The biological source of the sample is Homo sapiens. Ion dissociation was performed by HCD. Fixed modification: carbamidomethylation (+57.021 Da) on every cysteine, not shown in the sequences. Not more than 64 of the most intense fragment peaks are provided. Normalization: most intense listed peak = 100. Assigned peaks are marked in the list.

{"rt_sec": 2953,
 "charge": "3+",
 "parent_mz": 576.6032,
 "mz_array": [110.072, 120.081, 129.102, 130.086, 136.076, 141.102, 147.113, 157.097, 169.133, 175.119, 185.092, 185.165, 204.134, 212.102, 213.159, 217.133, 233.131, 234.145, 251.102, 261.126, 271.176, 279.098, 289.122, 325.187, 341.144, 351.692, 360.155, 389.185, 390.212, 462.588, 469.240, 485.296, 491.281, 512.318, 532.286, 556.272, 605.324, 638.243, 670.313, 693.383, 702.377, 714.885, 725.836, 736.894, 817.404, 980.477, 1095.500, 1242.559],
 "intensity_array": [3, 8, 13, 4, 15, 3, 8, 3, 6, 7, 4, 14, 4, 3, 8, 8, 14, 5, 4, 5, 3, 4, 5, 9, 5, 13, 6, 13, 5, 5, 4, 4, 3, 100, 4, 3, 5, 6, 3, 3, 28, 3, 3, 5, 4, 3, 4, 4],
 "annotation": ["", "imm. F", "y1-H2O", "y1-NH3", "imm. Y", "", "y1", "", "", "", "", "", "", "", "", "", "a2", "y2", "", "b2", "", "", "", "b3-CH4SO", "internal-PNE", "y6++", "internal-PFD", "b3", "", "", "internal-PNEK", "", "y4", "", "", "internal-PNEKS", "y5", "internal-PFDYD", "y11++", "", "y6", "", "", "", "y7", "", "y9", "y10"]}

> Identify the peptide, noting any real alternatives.
M(ox)LQPFDYDPNEKSK
Assignment confidence: firm, 99%

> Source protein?
Vesicle-associated membrane protein-associated protein A (VAPA, Q9P0L0), residues 79 to 92; the same sequence is also encoded elsewhere (other genes: 1).

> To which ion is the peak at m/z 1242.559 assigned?
The signal at m/z 1242.559 is annotated y10: the last 10 residues (FDYDPNEKSK), charge 1+.